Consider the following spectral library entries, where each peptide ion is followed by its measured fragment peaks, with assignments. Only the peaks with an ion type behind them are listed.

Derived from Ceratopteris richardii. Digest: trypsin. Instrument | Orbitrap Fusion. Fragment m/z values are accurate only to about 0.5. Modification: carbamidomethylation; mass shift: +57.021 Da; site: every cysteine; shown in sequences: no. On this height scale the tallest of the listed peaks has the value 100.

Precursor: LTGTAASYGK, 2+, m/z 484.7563
186.07[4.50] y(2)-H2O
187.09[8.60] a(2)
215.12[13.98] b(2)
272.04[12.81] b(3)
454.19[8.79] y(4)
475.36[100.00] parent-H2O^2
525.09[13.89] y(5)
596.16[20.37] y(6)
697.20[4.32] y(7)
754.13[47.83] y(8)
755.14[25.32] y(8) M+1
822.28[4.61] b(9)
Certainty: 99%

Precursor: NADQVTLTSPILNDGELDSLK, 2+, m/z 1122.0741
528.14[10.57] b(5)
629.40[5.61] b(6)
724.42[24.80] b(7)-H2O
742.47[8.62] b(7) or y(14)-H2O^2
761.42[9.30] y(7)
808.09[6.79] y(15)^2
825.30[18.59] b(8)-H2O
843.51[17.24] b(8)
844.32[6.26] b(8) M+1
990.43[22.01] y(9)
1020.51[5.73] y(19)-H2O^2
1216.76[6.46] y(11)
1296.68[6.19] y(12)-NH3
1313.62[85.16] y(12)
1314.64[48.95] y(12) M+1
1400.70[100.00] y(13)
1401.81[47.41] y(13) M+1
1501.79[53.42] y(14)
1502.73[43.24] y(14) M+1
1614.87[21.19] y(15)
1615.84[9.26] y(15) M+1
1715.77[27.98] y(16)
Certainty: 99%

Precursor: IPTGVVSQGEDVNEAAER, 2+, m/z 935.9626
375.22[14.43] y(3)
446.03[12.59] y(4)
468.21[29.91] b(5)
539.45[12.41] a(6)
567.34[23.67] b(6)
689.35[17.66] y(6)
822.08[58.06] y(16)-H2O^2
879.57[74.76] y(17)^2
950.43[14.64] b(10)-H2O
1032.34[19.36] y(9)
1083.60[23.46] b(11)
1089.57[61.62] y(10)
1090.57[44.68] y(10) M+1
1182.49[14.48] b(12)
1217.61[10.47] y(11)
1304.53[52.39] y(12)
1305.56[31.23] y(12) M+1
1403.62[100.00] y(13)
1425.49[22.31] b(14)
1502.71[17.74] y(14)
1559.96[20.54] y(15)
1740.71[14.14] y(17)-NH3
Certainty: 99%

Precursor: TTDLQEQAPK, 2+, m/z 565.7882
244.13[6.03] y(2)
315.25[5.42] y(3)
318.19[4.89] b(3)
443.20[3.54] y(4)
556.93[100.00] parent-H2O^2
700.29[7.67] y(6)
701.35[2.03] y(6) M+1
813.45[2.66] y(7)
869.37[2.79] b(8)-H2O
870.38[2.97] b(8)-NH3
871.45[1.51] b(8)-NH3 M+1
887.46[4.09] b(8)
888.39[2.13] b(8) M+1
928.39[13.50] y(8)
929.50[8.75] y(8) M+1
Certainty: 99%

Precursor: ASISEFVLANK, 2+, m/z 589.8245
244.15[15.11] a(3) or y(2)-NH3
261.11[11.10] y(2)
332.16[23.50] y(3)
445.19[26.83] y(4)
510.73[21.73] y(9)^2
544.23[46.12] y(5)
545.31[14.15] y(5) M+1
580.49[100.00] parent-H2O^2
691.39[19.27] y(6)
734.35[15.28] b(7)
820.46[24.77] y(7)
829.43[21.51] b(8)-H2O
830.47[12.36] b(8)-H2O M+1
907.50[39.26] y(8)
908.45[23.16] y(8) M+1
1032.43[10.76] b(10)
Certainty: 99%

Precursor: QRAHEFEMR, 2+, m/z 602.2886
435.30[71.54] y(3)
493.40[72.36] b(4)
582.38[90.38] y(4)
583.19[19.60] y(4) M+1
592.92[100.00] parent-H2O^2
622.22[35.51] b(5)
711.37[84.20] y(5)
902.46[43.03] y(7)-NH3
1029.72[26.97] b(8)
Certainty: 90%